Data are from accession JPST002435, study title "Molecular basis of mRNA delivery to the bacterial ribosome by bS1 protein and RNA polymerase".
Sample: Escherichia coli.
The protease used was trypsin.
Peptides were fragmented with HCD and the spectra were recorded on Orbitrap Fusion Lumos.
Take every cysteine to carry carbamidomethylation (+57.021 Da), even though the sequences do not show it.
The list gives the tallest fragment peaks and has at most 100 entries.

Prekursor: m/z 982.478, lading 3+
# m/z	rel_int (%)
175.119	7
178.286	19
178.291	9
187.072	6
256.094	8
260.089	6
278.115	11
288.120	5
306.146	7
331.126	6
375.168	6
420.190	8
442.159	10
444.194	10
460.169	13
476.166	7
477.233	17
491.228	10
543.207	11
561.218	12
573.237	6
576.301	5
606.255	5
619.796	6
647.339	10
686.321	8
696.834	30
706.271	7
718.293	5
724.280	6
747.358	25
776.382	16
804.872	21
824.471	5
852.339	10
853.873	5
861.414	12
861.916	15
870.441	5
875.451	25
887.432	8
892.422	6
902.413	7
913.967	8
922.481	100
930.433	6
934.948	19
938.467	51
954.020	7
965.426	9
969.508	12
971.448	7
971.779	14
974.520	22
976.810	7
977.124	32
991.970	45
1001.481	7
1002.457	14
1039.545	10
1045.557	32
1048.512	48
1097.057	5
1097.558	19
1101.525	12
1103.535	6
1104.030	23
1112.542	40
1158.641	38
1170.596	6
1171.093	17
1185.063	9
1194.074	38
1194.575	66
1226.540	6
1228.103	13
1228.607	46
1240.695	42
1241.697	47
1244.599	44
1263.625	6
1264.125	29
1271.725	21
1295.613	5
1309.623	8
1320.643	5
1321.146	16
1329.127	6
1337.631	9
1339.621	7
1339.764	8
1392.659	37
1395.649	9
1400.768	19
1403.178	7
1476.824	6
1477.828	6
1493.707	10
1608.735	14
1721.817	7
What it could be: {"AAYNADFDGDQMAVHVPLTLEAQLEAR": "good"}
Modifications: none | Matched intensity: 13% | Bonds covered: 10 of 26 | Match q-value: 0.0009 | From protein: DNA-directed RNA polymerase subunit beta' (rpoC, P0A8T8) | Position in protein: 455-481 | Taxon: Escherichia coli | Precursor neutral mass: 2944.412 Da | Specificity: one end was not made by the enzyme
Annotation: y1 = 175.119 | y11 = 1240.695 | y12 = 1339.764 | y13 = 1476.824 | y19^2 = 1039.545 | y20^2 = 1097.057 | y21^2 = 1170.596 | y22^2 = 1228.103 | y23^2 = 1263.625 | y24^2 = 1320.643 | b3 = 306.146 | b4 = 420.190 | b5 = 491.228 | b6 = 606.255 | precursor-NH3^3 = 976.810 | y11 isotope = 1241.697 | y24^2 isotope = 1321.146 | y13 isotope = 1477.828